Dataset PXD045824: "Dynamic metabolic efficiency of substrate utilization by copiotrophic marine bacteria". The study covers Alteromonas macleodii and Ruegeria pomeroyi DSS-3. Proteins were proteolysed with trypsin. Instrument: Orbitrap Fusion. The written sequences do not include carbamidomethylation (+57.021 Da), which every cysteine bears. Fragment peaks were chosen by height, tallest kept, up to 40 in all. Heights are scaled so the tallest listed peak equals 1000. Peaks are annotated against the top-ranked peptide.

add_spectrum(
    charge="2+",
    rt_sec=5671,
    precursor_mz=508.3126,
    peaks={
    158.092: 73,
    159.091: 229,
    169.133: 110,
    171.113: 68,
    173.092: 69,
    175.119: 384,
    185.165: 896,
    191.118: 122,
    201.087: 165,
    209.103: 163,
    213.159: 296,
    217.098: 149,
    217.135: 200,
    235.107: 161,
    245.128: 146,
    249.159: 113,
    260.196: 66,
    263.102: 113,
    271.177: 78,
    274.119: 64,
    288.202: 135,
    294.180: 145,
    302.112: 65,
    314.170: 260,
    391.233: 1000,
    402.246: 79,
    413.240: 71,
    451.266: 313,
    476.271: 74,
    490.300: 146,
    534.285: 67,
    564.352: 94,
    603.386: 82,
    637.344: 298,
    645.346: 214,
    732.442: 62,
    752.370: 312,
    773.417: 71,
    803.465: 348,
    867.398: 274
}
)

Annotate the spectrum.
m/z 294.180: y2 +FK
m/z 391.233: y3 +P
m/z 490.300: y4 +V
m/z 603.386: y5 +I
m/z 803.465: y7 +AE
m/z 213.159: b2 +LV
m/z 413.240: b4 +AE
m/z 185.165: a2
m/z 314.170: internal AEI

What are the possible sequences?
LVAEIVPFK
Confidence: very high
Likely co-fragmented peptide: FDDWYLR, 2+, precursor 507.74. Ions: y1 175.119, b2 263.102, y2 288.202, y3 451.266, y4 637.344, y5 752.370, y6 867.398